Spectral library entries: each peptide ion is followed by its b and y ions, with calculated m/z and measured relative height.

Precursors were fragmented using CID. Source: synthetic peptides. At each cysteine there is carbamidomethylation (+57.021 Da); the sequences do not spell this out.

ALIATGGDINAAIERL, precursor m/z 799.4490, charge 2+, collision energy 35
288.203	80	y2
298.213	140	b3
369.250	128	b4
417.246	428	y3
450.269	9	y8 2+
470.297	165	b5
527.319	98	b6
530.330	536	y4
536.293	19	y10 2+
564.804	37	y11 2+
584.340	77	b7
601.367	404	y5
615.328	99	y12 2+
650.846	260	y13 2+
672.404	272	y6
699.367	261	b8
707.388	470	y14 2+
733.902	999	b15 2+
786.447	417	y7
812.451	119	b9
899.531	230	y8
926.494	132	b10
997.531	274	b11
1014.558	195	y9
1068.568	273	b12
1071.579	483	y10
1128.601	855	y11
1181.652	245	b13
1229.648	536	y12
1300.686	276	y13
1310.695	44	b14
1413.770	24	y14
1466.796	3	b15

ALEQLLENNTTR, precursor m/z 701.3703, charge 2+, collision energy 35
276.167	111	y2
314.171	94	b3
377.214	305	y3
424.217	94	y7 2+
442.230	179	b4
480.759	73	y8 2+
491.257	255	y4
544.788	129	y9 2+
555.314	568	b5
605.300	695	y5
609.310	284	y10 2+
668.398	755	b6
734.343	999	y6
797.440	426	b7
847.427	765	y7
911.483	130	b8
960.511	478	y8
1025.526	240	b9
1088.569	162	y9
1126.574	110	b10
1217.612	47	y10
1227.622	108	b11
1330.696	3	y11

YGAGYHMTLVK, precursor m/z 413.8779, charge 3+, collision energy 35
123.594	1	y2 2+
147.113	161	y1
180.136	1	y3 2+
230.660	1	y4 2+
246.181	25	y2
296.180	16	y5 2+
359.265	28	y3
446.241	31	y7 2+
474.752	216	y8 2+
497.726	9	b9 2+
510.271	950	y9 2+
538.781	999	y10 2+
547.260	8	b10 2+
591.353	147	y5
649.273	23	b6
728.412	63	y6
780.313	1	b7
881.361	6	b8
891.476	6	y7
948.497	11	y8
994.445	36	b9
1019.534	1	y9
1076.556	1	y10
1093.514	1	b10

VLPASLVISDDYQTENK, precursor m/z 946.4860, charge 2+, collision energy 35
310.213	5	b3
381.250	14	b4
390.198	19	y3
468.282	48	b5
491.246	117	y4
550.231	4	y9 2+
581.366	127	b6
619.305	50	y5
656.307	1	y11 2+
680.434	261	b7
712.849	1	y12 2+
756.365	5	y13 2+
782.368	54	y6
791.883	1	y14 2+
793.518	314	b8
840.410	999	y15 2+
880.550	110	b9
897.395	111	y7
995.577	45	b10
1012.422	285	y8
1099.454	601	y9
1110.604	48	b11
1212.538	454	y10
1273.667	82	b12
1311.606	229	y11
1401.726	156	b13
1424.690	41	y12
1502.774	61	b14
1511.722	41	y13
1582.760	4	y14
1631.816	80	b15
1679.812	25	y15
1745.859	23	b16

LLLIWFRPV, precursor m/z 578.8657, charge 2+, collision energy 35
215.139	322	y2
227.175	355	b2
340.259	465	b3
371.240	279	y3
453.344	321	b4
465.782	169	y7 2+
471.800	102	b7 2+
518.309	440	y4
520.326	471	b8 2+
522.324	174	y8 2+
639.423	354	b5
704.388	999	y5
786.491	165	b6
817.472	458	y6
930.556	525	y7
942.592	648	b7

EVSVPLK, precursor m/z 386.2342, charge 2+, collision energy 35
147.113	4	y1
228.663	1	y4 2+
229.118	12	b2
260.197	6	y2
272.179	5	y5 2+
357.250	999	y3
415.219	1	b4
456.318	10	y4
512.271	1	b5
543.350	63	y5
625.356	1	b6
642.419	1	y6

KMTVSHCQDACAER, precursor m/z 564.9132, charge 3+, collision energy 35
175.119	14	y1
181.099	2	b3 2+
260.143	19	b2
268.118	1	y4 2+
304.162	11	y2
342.679	20	b6 2+
361.150	7	y6 2+
361.190	7	b3
375.199	29	y3
422.694	23	b7 2+
425.180	14	y7 2+
460.259	12	b4
486.723	43	b8 2+
505.195	131	y8 2+
535.229	119	y4
544.237	102	b9 2+
547.291	15	b5
573.724	23	y9 2+
579.755	31	b10 2+
606.266	148	y5
617.240	126	y10 2+
659.771	16	b11 2+
666.775	52	y11 2+
684.350	74	b6
695.289	19	b12 2+
717.298	596	y12 2+
721.293	115	y6
759.810	36	b13 2+
782.819	999	y13 2+
844.380	5	b7
849.352	68	y7
972.439	3	b8
1009.383	53	y8
1087.466	1	b9
1146.442	4	y9
1158.503	1	b10
1233.474	6	y10
1332.542	1	y11
1433.590	1	y12

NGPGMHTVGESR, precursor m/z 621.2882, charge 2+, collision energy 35
175.119	4	y1
262.151	273	y2
269.124	20	b3
326.146	6	b4
348.150	4	b7 2+
391.194	29	y3
393.199	62	y7 2+
426.195	3	b9 2+
448.215	161	y4
457.186	37	b5
458.719	2	y8 2+
487.230	12	y9 2+
534.232	11	b11 2+
535.756	999	y10 2+
547.283	177	y5
564.267	504	y11 2+
594.245	124	b6
648.331	256	y6
695.293	50	b7
785.390	507	y7
794.361	92	b8
851.383	16	b9
916.431	64	y8
973.452	69	y9
980.425	288	b10
1067.458	32	b11
1070.505	35	y10

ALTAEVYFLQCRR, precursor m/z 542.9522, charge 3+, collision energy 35
175.119	5	y1
185.128	52	b2
246.129	4	y3 2+
286.176	24	b3
310.158	2	y4 2+
331.220	6	y2
357.213	8	b4
366.700	8	y5 2+
440.235	10	y6 2+
486.256	26	b5
521.766	86	y7 2+
571.300	55	y8 2+
585.324	7	b6
619.309	1	y4
635.822	124	y9 2+
671.340	138	y10 2+
721.864	999	y11 2+
726.869	20	b12 2+
732.393	2	y5
778.406	3	y12 2+
895.456	1	b8
1136.599	1	b10

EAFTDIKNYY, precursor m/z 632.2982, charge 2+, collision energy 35
182.081	205	y1
201.087	89	b2
345.145	194	y2
348.155	107	b3
403.208	38	b7 2+
408.200	4	y6 2+
449.203	79	b4
458.724	156	y7 2+
459.187	156	y3
460.230	38	b8 2+
532.258	618	y8 2+
541.761	613	b9 2+
564.230	150	b5
567.777	14	y9 2+
587.282	999	y4
677.314	272	b6
700.366	431	y5
805.409	51	b7
815.393	465	y6
916.441	576	y7
919.452	217	b8
1063.510	252	y8
1082.515	781	b9
1134.547	19	y9

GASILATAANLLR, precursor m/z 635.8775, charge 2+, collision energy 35
216.098	11	b3
288.203	346	y2
329.182	83	b4
329.206	83	y6 2+
401.287	172	y3
415.248	14	y8 2+
442.266	218	b5
471.790	9	y9 2+
513.303	237	b6
515.330	630	y4
528.332	33	y10 2+
571.848	51	y11 2+
586.367	999	y5
607.367	10	y12 2+
614.351	176	b7
657.404	577	y6
685.388	317	b8
756.425	256	b9
758.452	809	y7
829.489	854	y8
870.468	109	b10
942.573	407	y9
983.552	331	b11
1055.657	8	y10
1096.636	314	b12
1142.689	5	y11

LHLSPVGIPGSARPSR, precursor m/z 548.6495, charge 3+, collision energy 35
175.119	4	y1
180.106	1	y3 2+
226.137	7	b4 2+
251.150	217	b2
258.156	3	y4 2+
262.151	2	y2
324.197	2	b6 2+
337.191	4	y6 2+
359.204	6	y3
364.234	139	b3
409.250	3	b8 2+
414.228	23	y8 2+
451.266	65	b4
457.777	33	b9 2+
470.770	7	y9 2+
486.287	20	b10 2+
499.281	27	y10 2+
515.305	9	y4
586.342	4	y5
597.341	222	y12 2+
640.857	293	y13 2+
643.372	35	b13 2+
647.388	5	b6
673.374	3	y6
697.399	999	y14 2+
704.409	4	b7
730.395	51	y7
735.415	6	b15 2+
765.929	7	y15 2+
817.493	7	b8
827.448	11	y8
914.546	5	b9
940.532	1	y9
971.567	5	b10
997.554	1	y10
1058.599	1	b11
1129.636	1	b12
1382.790	1	b14